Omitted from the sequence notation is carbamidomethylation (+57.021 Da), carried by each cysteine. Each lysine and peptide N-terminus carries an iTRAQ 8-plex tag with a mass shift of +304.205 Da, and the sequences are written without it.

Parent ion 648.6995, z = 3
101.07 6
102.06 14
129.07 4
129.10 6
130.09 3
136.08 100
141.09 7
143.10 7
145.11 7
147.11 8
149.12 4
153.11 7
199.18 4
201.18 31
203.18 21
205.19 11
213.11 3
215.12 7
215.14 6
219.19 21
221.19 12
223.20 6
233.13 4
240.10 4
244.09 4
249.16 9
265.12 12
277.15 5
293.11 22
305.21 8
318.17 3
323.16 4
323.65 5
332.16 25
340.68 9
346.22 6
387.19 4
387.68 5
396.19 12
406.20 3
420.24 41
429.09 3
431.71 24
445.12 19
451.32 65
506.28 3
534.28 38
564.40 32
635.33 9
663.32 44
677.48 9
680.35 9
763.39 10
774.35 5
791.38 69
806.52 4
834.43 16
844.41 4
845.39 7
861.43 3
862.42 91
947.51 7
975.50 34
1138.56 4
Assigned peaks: 451.32 -> y1 | 564.40 -> y2 | 677.48 -> y3 | 806.52 -> y4 | 420.24 -> b1 | 534.28 -> b2 | 663.32 -> b3 | 791.38 -> b4 | 862.42 -> b5 | 975.50 -> b6 | 1138.56 -> b7 | 774.35 -> b4-17 | 844.41 -> b5-18 | 845.39 -> b5-17 | 506.28 -> a2 | 635.33 -> a3 | 763.39 -> a4 | 834.43 -> a5 | 947.51 -> a6 | 244.09 -> internal NE | 249.16 -> internal LY-28 | 265.12 -> internal YE-28 | 277.15 -> internal LY | 293.11 -> internal YE | 406.20 -> internal LYE | 101.07 -> immonium Q | 102.06 -> immonium E | 136.08 -> immonium Y | 305.21 -> whole tag
Ranking: {"DNEQALYELLK": "99%"}
Modifications: only the fixed ones | Calculated monoisotopic mass: 1943.0825 Da | Cleavages seen: 10 of 10 | Protein match: MIER family member 3 (Mier3, D3ZE77) | Position in protein: 278-288 | Neutral mass: 1943.077 Da | Stretches of unproven order: none

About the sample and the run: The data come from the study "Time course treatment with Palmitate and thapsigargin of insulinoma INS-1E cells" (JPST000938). The specimen is from Rattus rattus. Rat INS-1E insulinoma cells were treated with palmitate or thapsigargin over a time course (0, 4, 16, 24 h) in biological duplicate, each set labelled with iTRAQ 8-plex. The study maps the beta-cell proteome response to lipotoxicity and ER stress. Sample conditions: material: INS-1E insulinoma cells; strain: INS-1E. Protease: trypsin. Spectra were acquired by HCD fragmentation; the instrument was LTQ Orbitrap Velos.